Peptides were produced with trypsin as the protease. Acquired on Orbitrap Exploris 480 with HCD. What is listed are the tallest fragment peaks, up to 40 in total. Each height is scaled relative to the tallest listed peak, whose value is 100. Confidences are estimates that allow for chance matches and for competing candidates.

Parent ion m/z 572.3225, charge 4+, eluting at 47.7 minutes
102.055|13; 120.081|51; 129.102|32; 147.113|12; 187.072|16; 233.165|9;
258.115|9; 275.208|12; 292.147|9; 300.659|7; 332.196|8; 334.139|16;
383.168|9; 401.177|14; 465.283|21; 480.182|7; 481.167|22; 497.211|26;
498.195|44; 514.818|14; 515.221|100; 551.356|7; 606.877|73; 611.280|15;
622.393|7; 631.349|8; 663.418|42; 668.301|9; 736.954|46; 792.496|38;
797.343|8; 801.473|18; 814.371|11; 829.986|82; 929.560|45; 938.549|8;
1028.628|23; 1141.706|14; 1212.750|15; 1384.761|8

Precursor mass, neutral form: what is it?
Applying (m/z − 1.00728) × 4 yields 2285.261 Da.

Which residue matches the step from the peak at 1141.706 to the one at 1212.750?
Gap: 71.044 | Match: alanine (A) | Residue mass: 71.037

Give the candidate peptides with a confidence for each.
QGTNNIGEFLALVHGLAYLKK (prob. 99%)

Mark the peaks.
102.055,E immonium
120.081,F immonium
129.102,y1-H2O
147.113,y1
187.072,int. GE
275.208,y2
332.196,int. FLA
334.139,int. GEF
383.168,b4-H2O
401.177,b4
465.283,y8++
497.211,b5-H2O
498.195,b5-NH3
514.818,y9++
515.221,b5
551.356,y4
606.877,y11++
611.280,b6-NH3
622.393,y5
663.418,y12++
668.301,b7-NH3
736.954,y13++
792.496,y7
797.343,b8-NH3
801.473,y14++
814.371,b8
829.986,y15++
929.560,y8
1028.628,y9
1141.706,y10
1212.750,y11

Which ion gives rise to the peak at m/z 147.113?
You are looking at y1 at m/z 147.113, which corresponds to the last residue (K), charge 1+.

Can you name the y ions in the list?
y1, y2, y4, y5, y7, y8, y9, y10, y11, y12, y13, y14 and y15.